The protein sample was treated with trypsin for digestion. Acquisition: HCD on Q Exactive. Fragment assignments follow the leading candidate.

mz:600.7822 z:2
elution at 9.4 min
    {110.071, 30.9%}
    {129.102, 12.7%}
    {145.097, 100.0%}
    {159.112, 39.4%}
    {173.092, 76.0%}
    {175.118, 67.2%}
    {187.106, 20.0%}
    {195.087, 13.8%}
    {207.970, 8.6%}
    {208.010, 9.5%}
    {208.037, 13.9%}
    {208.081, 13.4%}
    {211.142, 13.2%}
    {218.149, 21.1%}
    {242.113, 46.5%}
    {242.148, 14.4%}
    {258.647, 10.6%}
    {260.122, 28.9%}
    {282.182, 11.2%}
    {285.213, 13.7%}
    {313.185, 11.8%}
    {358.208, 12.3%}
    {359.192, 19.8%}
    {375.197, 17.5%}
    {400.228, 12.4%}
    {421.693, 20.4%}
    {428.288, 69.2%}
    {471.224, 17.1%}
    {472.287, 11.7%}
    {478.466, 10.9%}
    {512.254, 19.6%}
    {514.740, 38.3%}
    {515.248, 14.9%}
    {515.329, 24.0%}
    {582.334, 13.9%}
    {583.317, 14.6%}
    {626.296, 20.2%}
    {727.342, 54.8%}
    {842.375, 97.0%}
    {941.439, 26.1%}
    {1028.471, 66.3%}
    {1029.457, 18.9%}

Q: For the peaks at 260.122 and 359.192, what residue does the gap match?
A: Gap: 99.070 | Match: valine (V) | Residue mass: 99.068

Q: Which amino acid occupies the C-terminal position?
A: It is arginine (R).

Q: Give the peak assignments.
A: Imm-H at 110.071, a2 at 145.097, internal SV-CO at 159.112, b2 at 173.092, y1 at 175.118, internal SV at 187.106, b3-H2O at 242.113, b3 at 260.122, b4 at 359.192, y3 at 375.197, y7^2 at 421.693, y8^2 at 471.224, y4 at 512.254, y9^2 at 514.740, y5 at 626.296, y6 at 727.342, y7 at 842.375, y8 at 941.439, y9 at 1028.471

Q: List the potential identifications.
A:
1) TASVDTNHAER (99%)

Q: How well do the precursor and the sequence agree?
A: Calculated m/z: 600.7838; error: -2.7 ppm.